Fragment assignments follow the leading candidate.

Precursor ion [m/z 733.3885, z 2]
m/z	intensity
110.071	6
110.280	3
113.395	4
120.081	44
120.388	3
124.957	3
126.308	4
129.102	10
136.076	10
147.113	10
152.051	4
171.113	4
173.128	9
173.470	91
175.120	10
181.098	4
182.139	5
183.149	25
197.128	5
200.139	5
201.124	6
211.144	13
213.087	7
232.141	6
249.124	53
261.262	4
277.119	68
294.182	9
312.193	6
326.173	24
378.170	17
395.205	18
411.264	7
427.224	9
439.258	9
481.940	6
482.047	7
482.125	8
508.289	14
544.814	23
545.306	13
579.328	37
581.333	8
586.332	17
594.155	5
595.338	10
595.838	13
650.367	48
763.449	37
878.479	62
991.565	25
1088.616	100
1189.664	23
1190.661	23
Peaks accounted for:
175.120 y1 +R
232.141 y2 +G
395.205 y3 +Y
508.289 y4 +L
579.328 y5 +A
650.367 y6 +A
763.449 y7 +L
878.479 y8 +D
991.565 y9 +L
1088.616 y10 +P
544.814 y10²⁺
1189.664 y11 +T
595.338 y11²⁺
277.119 b2 +FE
378.170 b3 +T
586.332 y11-H2O²⁺
249.124 a2
183.149 int PL-CO
211.144 int PL
294.182 int TPL-H2O
312.193 int TPL
326.173 int PLD
427.224 int TPLD
439.258 int PLDL
581.333 int PLDLAA
120.081 imm. F
136.076 imm. Y
595.838 y11²⁺ iso1
1190.661 y11 iso1
Peptide matches:
#1 FETPLDLAALYGR (secure, 99%)
Molecular formula: C68H104N16O20 | Explained intensity: 77% | Bonds covered: 11 of 12 | Protein match: Ankyrin repeat and SAM domain-containing protein 1A (ANKS1A, Q92625) | Location: 182-194

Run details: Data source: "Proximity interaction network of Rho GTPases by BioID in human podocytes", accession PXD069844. The sample material stems from Homo sapiens. Conditions of this sample: material: immortalized podocytes, streptavidin pulldown; treatment: BioID bait Rac1; genotype: nucleotide-free mutant. The peptides come from proteins digested with trypsin. The instrument was Orbitrap Fusion.